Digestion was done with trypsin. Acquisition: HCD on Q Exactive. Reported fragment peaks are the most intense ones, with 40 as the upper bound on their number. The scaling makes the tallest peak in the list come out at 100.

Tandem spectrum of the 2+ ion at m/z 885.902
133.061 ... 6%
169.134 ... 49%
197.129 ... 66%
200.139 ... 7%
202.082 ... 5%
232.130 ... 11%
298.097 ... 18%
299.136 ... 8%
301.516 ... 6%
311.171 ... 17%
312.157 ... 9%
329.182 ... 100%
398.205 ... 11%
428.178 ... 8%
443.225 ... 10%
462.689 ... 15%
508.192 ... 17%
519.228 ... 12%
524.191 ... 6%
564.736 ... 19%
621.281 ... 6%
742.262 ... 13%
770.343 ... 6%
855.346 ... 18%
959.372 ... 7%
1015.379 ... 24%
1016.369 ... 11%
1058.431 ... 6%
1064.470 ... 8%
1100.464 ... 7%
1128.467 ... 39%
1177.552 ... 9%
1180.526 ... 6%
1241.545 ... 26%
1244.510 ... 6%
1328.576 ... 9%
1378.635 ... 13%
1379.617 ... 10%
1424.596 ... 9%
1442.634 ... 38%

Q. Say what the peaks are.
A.
329.182 → y3
197.129 → internal PV
169.134 → internal PV-28
1128.467 → b9
1442.634 → b12
1241.545 → b10
1015.379 → b8
564.736 → b9(2+)
855.346 → b7
298.097 → b2
508.192 → b8(2+)
311.171 → y3-18
742.262 → b6
232.130 → y2
398.205 → internal SNPV
443.225 → y4
312.157 → y3-17
1177.552 → b10-64
1424.596 → b12-18
1328.576 → b11
299.136 → internal SNP
428.178 → b7(2+)
1064.470 → b9-64
1100.464 → a9
621.281 → b10(2+)
133.061 → y1
524.191 → b4
770.343 → b13(2+)
202.082 → internal SN

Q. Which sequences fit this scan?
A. HC(cam)PEAM(ox)IC(cam)IISNPVN - confident, 99%

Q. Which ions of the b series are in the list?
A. b2, b4, b6, b7, b8, b9, b10, b11, b12 and b13.

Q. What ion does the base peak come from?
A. The ion observed at m/z 329.182 is y3. It represents the last 3 residues (PVN), charge 1+.

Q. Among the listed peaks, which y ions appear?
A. y1, y2, y3 and y4.